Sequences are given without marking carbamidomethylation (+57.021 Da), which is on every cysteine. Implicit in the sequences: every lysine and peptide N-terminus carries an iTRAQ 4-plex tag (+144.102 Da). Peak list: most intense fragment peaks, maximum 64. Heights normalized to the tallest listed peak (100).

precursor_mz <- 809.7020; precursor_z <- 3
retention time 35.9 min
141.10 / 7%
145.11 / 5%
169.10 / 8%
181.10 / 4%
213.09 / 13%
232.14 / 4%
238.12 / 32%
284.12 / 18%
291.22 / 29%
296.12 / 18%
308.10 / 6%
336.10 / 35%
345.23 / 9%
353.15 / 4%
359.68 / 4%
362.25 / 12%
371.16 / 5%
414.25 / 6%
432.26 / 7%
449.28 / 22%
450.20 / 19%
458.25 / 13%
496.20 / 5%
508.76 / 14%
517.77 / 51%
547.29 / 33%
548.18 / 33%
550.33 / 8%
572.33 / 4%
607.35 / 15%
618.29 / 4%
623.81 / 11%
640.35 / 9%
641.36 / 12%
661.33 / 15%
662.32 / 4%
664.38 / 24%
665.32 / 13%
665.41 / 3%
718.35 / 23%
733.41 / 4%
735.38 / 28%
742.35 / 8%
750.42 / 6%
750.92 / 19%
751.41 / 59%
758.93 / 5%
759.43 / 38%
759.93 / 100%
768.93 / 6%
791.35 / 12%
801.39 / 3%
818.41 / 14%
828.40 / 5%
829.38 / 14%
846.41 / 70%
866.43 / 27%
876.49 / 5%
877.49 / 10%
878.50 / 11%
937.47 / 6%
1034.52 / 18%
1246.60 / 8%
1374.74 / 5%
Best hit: SLSDNGQPGT[Phospho]PDPADSGGTSAK (confidence 99%)
PTMs: phosphorylation on T10 | Formula: C90[13C]6H156N27[15N]2O42P | Mass error: -0.0 ppm | Share of listed intensity explained: 62% | Bond coverage: 18 of 21 | Organism: Homo sapiens
Peak labels: {"int(PA-CO)": 141.10, "tag ion": 145.11, "int(PA)": 169.10, "int(PD)": 213.09, "b1": 232.14, "int(DPA)": 284.12, "y1": 291.22, "int(PGT[Phospho])": 336.10, "b2": 345.23, "y2": 362.25, "int(PADS)": 371.16, "b3-H2O": 414.25, "b3": 432.26, "y3": 449.28, "int(PDPAD)": 496.20, "y10-H2O^2+": 508.76, "y10^2+": 517.77, "b4": 547.29, "int(PGT[Phospho]PD)": 548.18, "y4": 550.33, "y5": 607.35, "y12^2+": 623.81, "b5": 661.33, "y6": 664.38, "b6": 718.35, "y7": 751.41, "y15^2+": 791.35, "a7": 818.41, "b7-H2O": 828.40, "b7-NH3": 829.38, "b7": 846.41, "y8": 866.43, "y9": 937.47, "y10": 1034.52, "y12": 1246.60}

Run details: Taxon: Homo sapiens. IMAC phosphopeptide enrichment, iTRAQ labelling (metastatic 116/117, parent 114/115), SCX fractionation, reversed-phase LC-MS/MS on LTQ Orbitrap Velos with HCD or CID fragmentation. Recorded for this sample: strain: HCT116; material: cells; extract: IMAC phosphopeptide enrichment; itraq mix: metastatic clone (116, 117) and non-metastatic parent clone (114, 115). The peptides come from proteins digested with trypsin. Recorded on LTQ Orbitrap Velos.